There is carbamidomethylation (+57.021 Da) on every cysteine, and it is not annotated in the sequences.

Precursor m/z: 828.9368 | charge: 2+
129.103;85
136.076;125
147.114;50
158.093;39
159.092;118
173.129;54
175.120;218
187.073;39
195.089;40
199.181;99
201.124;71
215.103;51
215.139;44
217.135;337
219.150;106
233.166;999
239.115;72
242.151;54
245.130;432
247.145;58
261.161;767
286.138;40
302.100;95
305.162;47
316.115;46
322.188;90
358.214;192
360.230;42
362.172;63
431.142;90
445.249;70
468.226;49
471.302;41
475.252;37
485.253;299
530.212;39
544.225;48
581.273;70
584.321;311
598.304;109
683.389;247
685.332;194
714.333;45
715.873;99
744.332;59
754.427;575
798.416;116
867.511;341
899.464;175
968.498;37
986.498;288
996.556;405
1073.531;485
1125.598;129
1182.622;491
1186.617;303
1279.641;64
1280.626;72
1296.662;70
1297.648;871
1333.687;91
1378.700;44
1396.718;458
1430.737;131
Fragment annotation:
y1 +R	175.12
y2 +F	322.19
y3 +Y	485.25
y4 +V	584.32
y5 +V	683.39
y6 +A	754.43
y7 +I	867.51
y8 +E	996.56
y9 +Q[Deamidated]	1125.60
y10 +G	1182.62
y11 +D	1297.65
y12 +V	1396.72
b2 +LF	261.16
b3 +V	360.23
b4 +D	475.25
y1-NH3	158.09
y2-NH3	305.16
y3-NH3	468.23
y11-H2O	1279.64
y11-NH3	1280.63
y12-H2O	1378.70
a2	233.17
int GQ[Deamidated]	187.07
int VD	215.10
int FV-CO	219.15
int FV	247.15
int DGQ[Deamidated]	302.10
int GQ[Deamidated]E	316.12
int FVD	362.17
int DGQ[Deamidated]E	431.14
immonium Y	136.08
Likeliest peptide: LFVDGQ[Deamidated]EIAVVYFR
Certainty: confident, 99%
Other possibilities: none found
Mods: deamidation on Q6 | Molecular formula: C79H117N17O22 | Precursor mass error: +1.9 ppm | Bonds covered: 12 of 13 | Source protein: Glutathione synthetase (GSS, P48637) | Taxon: Homo sapiens | Observed mass: 1655.859 Da

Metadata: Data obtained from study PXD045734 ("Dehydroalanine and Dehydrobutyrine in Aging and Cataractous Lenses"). The specimen is from Homo sapiens. The sample: material: lens fiber cells; extract: urea-insoluble fraction; lens region: inner nucleus. Digestion was done with trypsin. The fragmentation method was HCD, and the measurements were made on Q Exactive.